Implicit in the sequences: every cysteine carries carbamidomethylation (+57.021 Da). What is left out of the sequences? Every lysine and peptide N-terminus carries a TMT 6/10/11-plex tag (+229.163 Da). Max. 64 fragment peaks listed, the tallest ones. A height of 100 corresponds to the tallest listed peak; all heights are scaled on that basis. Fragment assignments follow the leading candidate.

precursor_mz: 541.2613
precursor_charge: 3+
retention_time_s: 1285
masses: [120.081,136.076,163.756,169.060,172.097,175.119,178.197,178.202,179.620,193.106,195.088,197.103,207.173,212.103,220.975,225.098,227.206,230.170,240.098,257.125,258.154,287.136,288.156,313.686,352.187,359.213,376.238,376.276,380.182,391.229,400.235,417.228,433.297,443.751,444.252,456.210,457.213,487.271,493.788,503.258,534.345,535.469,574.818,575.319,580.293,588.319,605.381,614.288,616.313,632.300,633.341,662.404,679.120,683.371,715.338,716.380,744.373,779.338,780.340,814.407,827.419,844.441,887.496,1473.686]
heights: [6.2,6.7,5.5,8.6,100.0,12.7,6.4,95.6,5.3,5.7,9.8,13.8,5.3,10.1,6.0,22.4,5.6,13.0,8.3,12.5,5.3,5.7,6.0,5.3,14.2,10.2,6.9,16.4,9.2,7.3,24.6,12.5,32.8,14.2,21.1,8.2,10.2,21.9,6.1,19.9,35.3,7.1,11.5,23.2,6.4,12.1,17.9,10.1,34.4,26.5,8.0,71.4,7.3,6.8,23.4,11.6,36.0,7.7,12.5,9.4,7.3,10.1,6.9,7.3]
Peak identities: 175.119 (y1 +R), 503.258 (y4 +AQE), 632.300 (y5 +E), 779.338 (y6 +M(ox)), 359.213 (b1 +E), 487.271 (b2 +Q), 616.313 (b3 +E), 744.373 (b4 +Q), 287.136 (y2-NH3), 614.288 (y5-H2O), 715.338 (y6-CH4SO), 814.407 (y7-CH4SO), 588.319 (a3), 716.380 (a4), 230.170 (cleaved tag)
Peptide candidates:
#1 EQEQVM(ox)EAQER - 99%
Mods: oxidation on M6
Formula: C62[13C]4H109N18[15N]O26S
Theoretical neutral mass: 1620.7616 Da
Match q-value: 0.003
Species: Mus musculus

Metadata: The sample comes from Mus musculus. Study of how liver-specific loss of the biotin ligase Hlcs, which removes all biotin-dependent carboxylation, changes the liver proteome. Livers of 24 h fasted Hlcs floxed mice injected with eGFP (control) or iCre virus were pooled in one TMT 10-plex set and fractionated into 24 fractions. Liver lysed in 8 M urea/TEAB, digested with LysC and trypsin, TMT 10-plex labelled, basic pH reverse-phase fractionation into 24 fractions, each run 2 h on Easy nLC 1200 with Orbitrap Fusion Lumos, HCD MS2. The sample: run type: fraction series; material: liver; genotype: Hlcs floxed; time: 24 h fasted; tmt mix: eGFP-injected control and iCre-injected Hlcs liver knockout; fraction: 6. Digest: trypsin. Instrument: Orbitrap Fusion Lumos; fragmentation: HCD.